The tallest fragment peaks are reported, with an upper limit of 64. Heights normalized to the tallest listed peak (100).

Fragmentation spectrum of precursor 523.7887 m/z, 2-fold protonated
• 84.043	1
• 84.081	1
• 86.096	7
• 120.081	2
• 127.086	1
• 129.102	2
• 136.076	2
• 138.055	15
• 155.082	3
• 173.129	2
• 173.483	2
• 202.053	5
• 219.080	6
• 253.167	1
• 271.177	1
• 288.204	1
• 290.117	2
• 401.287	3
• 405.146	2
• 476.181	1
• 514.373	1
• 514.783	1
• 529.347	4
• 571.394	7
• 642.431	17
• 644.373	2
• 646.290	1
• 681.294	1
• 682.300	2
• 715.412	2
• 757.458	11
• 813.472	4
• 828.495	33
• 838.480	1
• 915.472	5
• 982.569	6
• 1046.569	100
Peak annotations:
ion	m/z
y2	288.204
y3	401.287
y4	514.373
y5	571.394
y6	642.431
y7	757.458
y8	828.495
b2	219.080
b3	290.117
b4	405.146
b5	476.181
b7	646.290
b9	915.472
y2-NH3	271.177
b2-CH4SO	155.082
precursor-H2O^2	514.783
precursor	1046.569
imm. L/I	86.096
Top hit: AM(+15.99)ADAGILRL
Conf.: firm, 99%
Precursor mass error: +3.7 ppm
Matched intensity: 78%
Protein match: Leucine--tRNA ligase, cytoplasmic (LARS1, Q9P2J5)
Protein positions: 758-767
Taxon: Homo sapiens
Precursor neutral mass: 1045.563 Da
Stretches of unproven order: A1-M2

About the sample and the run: Sampled organism(s): Homo sapiens. Experimental condition: run type: fraction series; strain: SK-N-MC expressing HLA-A*02:01; material: cells; health: Ewing sarcoma; treatment: untreated; extract: HLA class I peptides (bb7.2 immunoprecipitation); fraction: 7. Sample preparation did not include digestion with a protease. Measurements were performed with Orbitrap Fusion as the instrument.